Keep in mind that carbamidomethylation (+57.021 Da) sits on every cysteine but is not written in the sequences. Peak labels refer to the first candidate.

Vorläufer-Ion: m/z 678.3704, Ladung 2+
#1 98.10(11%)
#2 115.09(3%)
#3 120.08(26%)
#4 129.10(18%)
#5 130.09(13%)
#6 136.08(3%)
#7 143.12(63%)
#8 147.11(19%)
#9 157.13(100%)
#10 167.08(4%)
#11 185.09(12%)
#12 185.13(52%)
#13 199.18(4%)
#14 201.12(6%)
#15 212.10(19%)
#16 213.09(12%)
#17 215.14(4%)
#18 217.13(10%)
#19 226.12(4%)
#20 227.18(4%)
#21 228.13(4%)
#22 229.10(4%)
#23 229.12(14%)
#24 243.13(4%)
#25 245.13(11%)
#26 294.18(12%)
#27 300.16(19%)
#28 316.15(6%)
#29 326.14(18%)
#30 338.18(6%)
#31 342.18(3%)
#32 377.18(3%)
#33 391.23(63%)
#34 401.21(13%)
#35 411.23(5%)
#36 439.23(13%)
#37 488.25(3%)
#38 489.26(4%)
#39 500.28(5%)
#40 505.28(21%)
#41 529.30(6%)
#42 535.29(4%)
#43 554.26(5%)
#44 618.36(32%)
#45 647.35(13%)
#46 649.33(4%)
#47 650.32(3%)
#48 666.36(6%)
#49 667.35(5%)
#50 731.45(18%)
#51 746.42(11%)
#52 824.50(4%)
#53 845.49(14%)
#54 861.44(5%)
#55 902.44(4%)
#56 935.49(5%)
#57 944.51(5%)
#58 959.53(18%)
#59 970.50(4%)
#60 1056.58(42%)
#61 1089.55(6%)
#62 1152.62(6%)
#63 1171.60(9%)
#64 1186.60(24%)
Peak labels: 120.08 -> F immonium; 129.10 -> y1-H2O; 130.09 -> y1-NH3; 147.11 -> y1; 157.13 -> a2; 185.09 -> internal-DP-CO; 185.13 -> b2; 199.18 -> internal-IL-CO; 201.12 -> internal-LD-CO; 212.10 -> internal-PN; 213.09 -> internal-DP; 217.13 -> internal-PF-CO; 227.18 -> internal-IL; 228.13 -> internal-NI; 229.10 -> internal-NN; 229.12 -> internal-LD; 245.13 -> internal-PF; 294.18 -> y2; 300.16 -> b3; 326.14 -> internal-PNN; 342.18 -> internal-NNI; 391.23 -> y3; 439.23 -> internal-PNNI; 488.25 -> y4-NH3; 505.28 -> y4; 618.36 -> y5; 666.36 -> internal-PNNILN; 667.35 -> internal-PNNILN isotope; 731.45 -> y6; 845.49 -> y7; 959.53 -> y8; 1056.58 -> y9; 1171.60 -> y10
Sequence: ALDPNNILNPFK (0.99)
Modifications: none
Theoretical neutral mass: 1354.7245 Da
Bond coverage: 10 of 11
Observed mass: 1354.726 Da
Residues whose order the peaks leave open: A1-L2

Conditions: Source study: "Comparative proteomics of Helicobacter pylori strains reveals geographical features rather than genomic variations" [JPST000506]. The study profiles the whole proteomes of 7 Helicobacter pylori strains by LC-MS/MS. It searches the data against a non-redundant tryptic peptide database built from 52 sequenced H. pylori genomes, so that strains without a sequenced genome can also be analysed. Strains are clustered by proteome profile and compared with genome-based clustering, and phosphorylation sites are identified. Sample details: organism: Helicobacter pylori. Enzyme: trypsin.